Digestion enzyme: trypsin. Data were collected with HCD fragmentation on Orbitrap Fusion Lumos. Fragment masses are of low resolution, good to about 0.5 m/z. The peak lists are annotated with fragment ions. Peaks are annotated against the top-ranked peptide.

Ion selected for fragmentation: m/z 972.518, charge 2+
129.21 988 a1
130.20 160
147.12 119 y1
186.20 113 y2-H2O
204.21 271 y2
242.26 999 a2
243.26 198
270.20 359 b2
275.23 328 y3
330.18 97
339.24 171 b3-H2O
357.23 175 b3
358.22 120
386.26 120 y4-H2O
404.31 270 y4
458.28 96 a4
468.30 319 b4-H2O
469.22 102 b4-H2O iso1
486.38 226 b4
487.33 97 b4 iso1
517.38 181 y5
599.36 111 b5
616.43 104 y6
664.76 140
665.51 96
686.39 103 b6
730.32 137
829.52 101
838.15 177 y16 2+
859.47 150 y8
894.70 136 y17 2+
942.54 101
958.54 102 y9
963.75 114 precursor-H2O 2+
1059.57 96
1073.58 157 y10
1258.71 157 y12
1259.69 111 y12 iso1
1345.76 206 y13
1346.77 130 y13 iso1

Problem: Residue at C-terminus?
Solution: It is lysine (K).

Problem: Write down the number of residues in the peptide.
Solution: Number of residues: 18.

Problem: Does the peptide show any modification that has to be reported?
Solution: Yes, it has carbamidomethylation on the N-terminus.

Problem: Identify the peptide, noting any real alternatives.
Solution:
- [Carbamidomethyl]-VISELSGKDVNEVIEAGK (good)